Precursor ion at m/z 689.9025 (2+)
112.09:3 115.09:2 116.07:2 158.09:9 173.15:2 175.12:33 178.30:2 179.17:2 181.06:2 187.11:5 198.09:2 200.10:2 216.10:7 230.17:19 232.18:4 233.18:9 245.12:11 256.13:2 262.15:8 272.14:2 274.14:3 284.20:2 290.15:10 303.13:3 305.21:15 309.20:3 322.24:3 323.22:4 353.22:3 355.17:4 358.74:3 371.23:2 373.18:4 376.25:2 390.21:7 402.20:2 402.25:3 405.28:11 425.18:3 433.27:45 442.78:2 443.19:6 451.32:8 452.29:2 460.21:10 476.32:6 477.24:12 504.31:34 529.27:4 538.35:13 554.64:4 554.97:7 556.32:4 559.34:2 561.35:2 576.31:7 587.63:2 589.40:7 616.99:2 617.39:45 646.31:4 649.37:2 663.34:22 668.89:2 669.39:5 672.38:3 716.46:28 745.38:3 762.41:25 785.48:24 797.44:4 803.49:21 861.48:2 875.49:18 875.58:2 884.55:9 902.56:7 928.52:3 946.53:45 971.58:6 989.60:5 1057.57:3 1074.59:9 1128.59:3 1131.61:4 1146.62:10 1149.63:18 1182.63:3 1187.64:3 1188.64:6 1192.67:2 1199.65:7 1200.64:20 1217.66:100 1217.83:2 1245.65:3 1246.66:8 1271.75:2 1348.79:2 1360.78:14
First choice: [+304.2071]-QALVSVSQSR (prob. 99%)
Modifications: a TMTpro tag on the N-terminus
Formula: C52[13C]7H104N16[15N]2O19
Theoretical neutral mass: 1377.7901 Da
Precursor error: +0.3 ppm
Intensity explained: 57%
Bonds covered: 9 of 9
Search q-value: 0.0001
Protein: Keratin, type II cytoskeletal 1b (Krt77, Q6IFZ6)
Residues: 32-41
Organism: Mus musculus
Residues whose order the peaks leave open: none
Fragment matches: y1 175.12, y2 262.15, y3 390.21, y4 477.24, y5 576.31, y6 663.34, y7 762.41, y8 875.49, y9 946.53, b1 433.27, b2 504.31, b3 617.39, b4 716.46, b5 803.49, b6 902.56, b7 989.60, y1-NH3 158.09, y2-NH3 245.12, y3-NH3 373.18, y4-NH3 460.21, y6-NH3 646.31, y7-NH3 745.38, y9-H2O 928.52, b5-H2O 785.48, b6-H2O 884.55, b7-H2O 971.58, a1 405.28, a2 476.32, a3 589.40, VS internal 187.11, SQ-H2O internal 198.09, SQ internal 216.10, SVS-H2O internal 256.13, SVS internal 274.14, ALV internal 284.20, SQS internal 303.13, ALVS internal 371.23, SVSQ internal 402.20, imm R-NH3 112.09, tag ion 305.21

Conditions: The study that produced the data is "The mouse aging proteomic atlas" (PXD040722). Organism of origin: Mus musculus. The digestion used trypsin. The experiment used Orbitrap Fusion Lumos as its mass spectrometer.